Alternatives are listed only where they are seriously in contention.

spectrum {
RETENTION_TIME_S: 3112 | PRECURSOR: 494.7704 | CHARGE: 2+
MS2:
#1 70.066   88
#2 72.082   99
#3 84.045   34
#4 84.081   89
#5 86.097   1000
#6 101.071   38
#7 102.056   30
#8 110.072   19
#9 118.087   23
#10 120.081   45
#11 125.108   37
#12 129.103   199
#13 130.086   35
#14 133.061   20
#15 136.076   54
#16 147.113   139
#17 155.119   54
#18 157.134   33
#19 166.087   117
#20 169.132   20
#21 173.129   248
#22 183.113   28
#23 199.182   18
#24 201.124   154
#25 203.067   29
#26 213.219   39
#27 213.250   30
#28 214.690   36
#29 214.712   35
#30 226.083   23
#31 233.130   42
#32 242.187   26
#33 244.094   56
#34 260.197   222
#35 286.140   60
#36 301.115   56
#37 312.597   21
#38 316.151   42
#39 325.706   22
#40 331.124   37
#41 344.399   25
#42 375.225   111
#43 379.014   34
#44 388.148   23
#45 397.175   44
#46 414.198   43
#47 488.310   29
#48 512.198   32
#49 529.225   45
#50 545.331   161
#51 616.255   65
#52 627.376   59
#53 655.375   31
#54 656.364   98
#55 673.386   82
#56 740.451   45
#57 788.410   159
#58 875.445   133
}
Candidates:
  LSDQGLDIK (prob. 0.99)
PTMs: none; Formula: C42H73N11O16; Monoisotopic mass: 987.5237 Da; Precursor mass error: +2.6 ppm; Matched intensity: 73%; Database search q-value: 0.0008; Protein match: Palladin (PALLD, Q8WX93); Neutral mass: 987.526 Da
Annotation: 86.097 -> immonium L/I; 173.129 -> a2; 260.197 -> y2; 129.103 -> y1-H2O; 545.331 -> y5; 788.410 -> y7; 201.124 -> b2; 147.113 -> y1; 875.445 -> y8; 375.225 -> y3; 656.364 -> y6-NH3; 84.081 -> immonium K-NH3; 673.386 -> y6; 286.140 -> int. GLD; 301.115 -> int. DQG; 244.094 -> int. DQ; 414.198 -> int. DQGL; 316.151 -> b3; 101.071 -> immonium Q; 331.124 -> int. SDQ; 130.086 -> y1-NH3; 84.045 -> immonium Q-NH3; 655.375 -> y6-H2O; 203.067 -> int. SD; 488.310 -> y4; 183.113 -> b2-H2O; 242.187 -> y2-H2O; 388.148 -> int. SDQG

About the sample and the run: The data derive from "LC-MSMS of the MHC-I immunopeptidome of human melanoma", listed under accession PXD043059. Biological source: Homo sapiens. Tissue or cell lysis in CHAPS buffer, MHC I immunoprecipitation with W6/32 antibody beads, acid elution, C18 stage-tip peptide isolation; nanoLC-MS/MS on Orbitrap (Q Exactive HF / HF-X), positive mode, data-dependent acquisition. The sample: extract: MHC class I immunoprecipitated peptides. The analysis was done without digesting the sample with a protease.